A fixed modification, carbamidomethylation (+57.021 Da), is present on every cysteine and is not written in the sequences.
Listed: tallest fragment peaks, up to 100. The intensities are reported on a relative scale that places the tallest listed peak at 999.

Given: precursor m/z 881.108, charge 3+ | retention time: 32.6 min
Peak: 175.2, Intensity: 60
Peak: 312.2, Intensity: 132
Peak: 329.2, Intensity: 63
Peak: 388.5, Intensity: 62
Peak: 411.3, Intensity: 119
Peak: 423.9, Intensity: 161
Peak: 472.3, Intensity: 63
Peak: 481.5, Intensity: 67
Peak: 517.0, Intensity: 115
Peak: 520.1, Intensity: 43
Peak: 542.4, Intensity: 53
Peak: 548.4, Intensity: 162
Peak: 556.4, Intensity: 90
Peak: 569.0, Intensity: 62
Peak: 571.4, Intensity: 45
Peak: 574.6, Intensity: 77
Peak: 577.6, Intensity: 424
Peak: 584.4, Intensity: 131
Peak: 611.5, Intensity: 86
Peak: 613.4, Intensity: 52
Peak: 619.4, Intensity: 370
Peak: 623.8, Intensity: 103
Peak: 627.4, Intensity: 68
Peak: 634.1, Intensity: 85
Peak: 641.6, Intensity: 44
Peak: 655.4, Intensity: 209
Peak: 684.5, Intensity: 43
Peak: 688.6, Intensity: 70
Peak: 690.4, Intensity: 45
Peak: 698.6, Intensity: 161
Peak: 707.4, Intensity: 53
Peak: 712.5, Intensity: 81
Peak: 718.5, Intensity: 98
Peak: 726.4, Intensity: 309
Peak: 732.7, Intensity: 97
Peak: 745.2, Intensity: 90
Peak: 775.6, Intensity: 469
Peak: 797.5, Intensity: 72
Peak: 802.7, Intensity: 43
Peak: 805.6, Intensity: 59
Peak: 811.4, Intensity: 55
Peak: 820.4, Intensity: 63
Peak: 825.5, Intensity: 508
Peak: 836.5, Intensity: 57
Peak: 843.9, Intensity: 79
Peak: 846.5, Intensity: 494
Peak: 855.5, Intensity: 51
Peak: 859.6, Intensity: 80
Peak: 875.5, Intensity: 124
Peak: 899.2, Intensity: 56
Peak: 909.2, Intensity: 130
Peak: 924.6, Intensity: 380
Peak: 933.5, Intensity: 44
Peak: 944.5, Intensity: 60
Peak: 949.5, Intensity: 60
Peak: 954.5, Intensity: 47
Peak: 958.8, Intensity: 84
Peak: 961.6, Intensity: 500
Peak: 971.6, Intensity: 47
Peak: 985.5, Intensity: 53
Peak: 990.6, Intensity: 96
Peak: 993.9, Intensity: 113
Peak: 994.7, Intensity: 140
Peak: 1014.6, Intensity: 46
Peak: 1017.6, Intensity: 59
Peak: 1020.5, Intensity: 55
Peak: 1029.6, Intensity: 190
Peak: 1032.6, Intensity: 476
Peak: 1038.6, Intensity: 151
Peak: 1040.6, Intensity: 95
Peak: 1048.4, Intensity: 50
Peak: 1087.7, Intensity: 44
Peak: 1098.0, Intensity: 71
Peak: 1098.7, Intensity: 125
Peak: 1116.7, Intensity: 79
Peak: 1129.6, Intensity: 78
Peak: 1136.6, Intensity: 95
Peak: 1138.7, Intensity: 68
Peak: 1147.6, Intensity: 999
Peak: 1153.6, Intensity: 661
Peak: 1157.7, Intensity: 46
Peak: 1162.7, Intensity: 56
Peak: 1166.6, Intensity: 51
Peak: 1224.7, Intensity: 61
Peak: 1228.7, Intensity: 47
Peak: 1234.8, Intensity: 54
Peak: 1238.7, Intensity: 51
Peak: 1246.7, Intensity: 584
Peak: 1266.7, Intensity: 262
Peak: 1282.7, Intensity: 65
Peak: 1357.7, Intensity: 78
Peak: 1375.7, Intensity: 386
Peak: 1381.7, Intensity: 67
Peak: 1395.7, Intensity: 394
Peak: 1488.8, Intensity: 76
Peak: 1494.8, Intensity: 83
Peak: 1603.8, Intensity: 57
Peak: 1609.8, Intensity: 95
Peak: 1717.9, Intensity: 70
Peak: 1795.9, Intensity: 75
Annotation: y1 +R = 175.2; y2 +H = 312.2; y3 +V = 411.3; y4 +H = 548.4; y5 +A = 619.4; y6 +V = 718.5; y7 +G = 775.6; y7++ = 388.5; y8 +A = 846.5; y8++ = 423.9; y9 +D = 961.6; y9++ = 481.5; y10 +A = 1032.6; y10++ = 517.0; y11 +D = 1147.6; y12 +V = 1246.7; y12++ = 623.8; y13 +E = 1375.7; y13++ = 688.6; y14 +L = 1488.8; y14++ = 745.2; y15 +D = 1603.8; y15++ = 802.7; y16 +N = 1717.9; y16++ = 859.6; y17++ +V = 909.2; y18++ +V = 958.8; y19++ +A = 993.9; y20++ +A = 1029.6; y21+++ +H = 732.7; y22++ +E = 1162.7; b5 = 584.4; b6 +A = 655.4; b7 +A = 726.4; b8 +V = 825.5; b9 +V = 924.6; b10 +N = 1038.6; b11 +D = 1153.6; b11++ = 577.6; b12 +L = 1266.7; b12++ = 634.1; b13 +E = 1395.7; b13++ = 698.6; b14 +V = 1494.8; b15 +D = 1609.8; b15++ = 805.6; b17 +AD = 1795.9; y9-NH3 = 944.5; y10-H2O = 1014.6; y11-H2O = 1129.6; y12-H2O = 1228.7; y13-H2O = 1357.7; y18-H2O++ = 949.5; b11-NH3 = 1136.6; a5 = 556.4; a6 = 627.4; p-H2O+++ = 875.5
Best hit: IGFEHAAVVNDLEVDADAGVAHVHR
Estimated probability: 0.99
Mods: none; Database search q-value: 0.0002; Precursor neutral mass: 2640.302 Da

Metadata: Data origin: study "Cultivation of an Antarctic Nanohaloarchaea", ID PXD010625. Conditions of this sample: run type: fraction series; organism: Candidatus Nanohaloarchaeum antarcticus with Halorubrum lacusprofundi (enrichment co-culture); material: cells (whole cell protein extract); extract: SDS-PAGE gel slice, in-gel trypsin digest; fraction: gel slice below 52 kDa. Proteins were subjected to digestion with trypsin. Spectra from Orbitrap Fusion Lumos. Fragment m/z values are accurate only to about 0.5.